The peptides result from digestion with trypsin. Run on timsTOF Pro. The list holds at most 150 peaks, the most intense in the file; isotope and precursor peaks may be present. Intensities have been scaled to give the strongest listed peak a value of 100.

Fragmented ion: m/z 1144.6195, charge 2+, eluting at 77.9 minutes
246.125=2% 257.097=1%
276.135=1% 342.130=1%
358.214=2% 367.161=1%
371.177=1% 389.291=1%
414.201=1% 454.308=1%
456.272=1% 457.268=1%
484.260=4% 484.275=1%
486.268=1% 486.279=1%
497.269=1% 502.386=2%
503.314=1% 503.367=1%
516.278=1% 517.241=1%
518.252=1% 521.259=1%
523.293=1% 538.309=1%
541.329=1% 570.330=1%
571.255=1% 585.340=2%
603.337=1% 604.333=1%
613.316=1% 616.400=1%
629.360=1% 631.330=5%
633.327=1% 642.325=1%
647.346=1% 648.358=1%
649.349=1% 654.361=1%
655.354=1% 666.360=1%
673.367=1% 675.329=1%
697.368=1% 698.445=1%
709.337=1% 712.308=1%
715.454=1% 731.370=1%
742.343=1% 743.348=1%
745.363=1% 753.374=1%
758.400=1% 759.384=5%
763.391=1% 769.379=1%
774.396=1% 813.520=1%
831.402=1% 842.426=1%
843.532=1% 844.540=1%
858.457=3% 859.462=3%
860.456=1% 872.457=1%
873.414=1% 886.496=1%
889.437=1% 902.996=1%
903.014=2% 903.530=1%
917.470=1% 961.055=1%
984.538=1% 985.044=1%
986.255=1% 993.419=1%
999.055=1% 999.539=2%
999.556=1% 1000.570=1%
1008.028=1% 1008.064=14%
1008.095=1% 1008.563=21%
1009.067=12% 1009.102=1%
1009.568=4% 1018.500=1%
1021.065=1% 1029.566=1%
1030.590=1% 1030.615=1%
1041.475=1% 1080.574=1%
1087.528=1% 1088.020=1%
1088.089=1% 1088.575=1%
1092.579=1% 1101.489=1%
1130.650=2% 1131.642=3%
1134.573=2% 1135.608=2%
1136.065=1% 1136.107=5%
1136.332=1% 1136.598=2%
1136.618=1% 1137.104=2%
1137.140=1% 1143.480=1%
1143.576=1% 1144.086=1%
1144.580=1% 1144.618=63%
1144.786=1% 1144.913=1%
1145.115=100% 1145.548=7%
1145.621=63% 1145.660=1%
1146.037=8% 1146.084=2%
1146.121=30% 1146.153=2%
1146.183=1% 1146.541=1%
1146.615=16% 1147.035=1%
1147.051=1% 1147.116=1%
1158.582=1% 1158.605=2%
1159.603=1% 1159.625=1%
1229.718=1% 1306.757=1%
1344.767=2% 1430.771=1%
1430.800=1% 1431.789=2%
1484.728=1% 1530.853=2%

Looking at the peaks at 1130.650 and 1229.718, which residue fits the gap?
The gap equals 99.068 and corresponds to valine (V), which has a residue mass of 99.068.

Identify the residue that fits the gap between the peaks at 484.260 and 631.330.
Delta = 147.070; match: phenylalanine (F) (residue mass 147.068).

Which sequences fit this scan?
LC[+57.0215]PIFQVSNVTGENLDLLKK
P(correct): 99%
Alternative assignments: none found

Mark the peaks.
246.125 a2, 358.214 internal PIF, 371.177 b3, 414.201 internal GENL, 484.260 b4, 585.340 internal PIFQV, 603.337 a5, 613.316 b5-H2O, 616.400 y5, 631.330 b5, 759.384 b6, 843.532 y7, 858.457 b7, 859.462 b7 isotope, 902.996 y16++, 999.055 y18-H2O++, 999.556 y18-NH3++, 1008.064 y18++, 1008.563 y18++ isotope, 1009.067 y18++ 2nd isotope, 1009.568 y18++ 3rd isotope, 1088.089 y19++, 1130.650 y10, 1135.608 p-H2O++, 1136.107 p-NH3++, 1136.618 p-NH3++ isotope, 1144.618 p++, 1145.115 p++ isotope, 1145.621 p++ 2nd isotope, 1158.605 b10, 1159.603 b10 isotope, 1229.718 y11, 1430.771 y13

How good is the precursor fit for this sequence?
Calculated m/z 1144.6196 implies an error of -0.1 ppm.